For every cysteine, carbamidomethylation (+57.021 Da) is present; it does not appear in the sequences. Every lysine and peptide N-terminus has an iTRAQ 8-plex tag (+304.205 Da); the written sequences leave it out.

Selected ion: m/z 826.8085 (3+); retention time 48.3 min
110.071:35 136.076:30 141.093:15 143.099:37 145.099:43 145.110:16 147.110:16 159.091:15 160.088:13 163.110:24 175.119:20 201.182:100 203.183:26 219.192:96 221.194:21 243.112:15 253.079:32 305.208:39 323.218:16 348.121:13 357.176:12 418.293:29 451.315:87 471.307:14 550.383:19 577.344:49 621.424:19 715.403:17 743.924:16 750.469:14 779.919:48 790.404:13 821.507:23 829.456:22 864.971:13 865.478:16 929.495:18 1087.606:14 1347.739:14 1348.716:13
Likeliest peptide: GKFPDFEEVAEAVK
ID confidence: confident
Error: +4.1 ppm | Explained intensity: 33% | Cleavages seen: 9 of 13 | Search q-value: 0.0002 | Protein: Putative cubilin (C7M84_004332, A0A3R7QFC9) | Protein positions: 298-311 | Protein's organism: Penaeus vannamei | Order taken from the database: G1-F3, P4-D5, F6-E7
Peak annotations: 451.315 [y1]; 577.344 [b5(2+)]; 779.919 [b8(2+)]; 821.507 [y5]; 829.456 [b9(2+)]; 550.383 [y2]; 621.424 [y3]; 929.495 [b11(2+)]; 715.403 [b7(2+)]; 865.478 [b10(2+) iso1]; 471.307 [b3(2+)]; 750.469 [y4]; 864.971 [b10(2+)]

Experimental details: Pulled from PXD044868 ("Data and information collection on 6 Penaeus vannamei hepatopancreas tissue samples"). The origin of the sample is Penaeus vannamei. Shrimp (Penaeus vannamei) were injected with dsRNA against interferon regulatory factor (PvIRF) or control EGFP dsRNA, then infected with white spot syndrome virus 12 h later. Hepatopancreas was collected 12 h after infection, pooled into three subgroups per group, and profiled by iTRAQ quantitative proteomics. Experimental condition: material: hepatopancreas; treatment: white spot syndrome virus infection; time: 12 h post infection. Digest: trypsin. Mass spectrometer used: Q Exactive HF.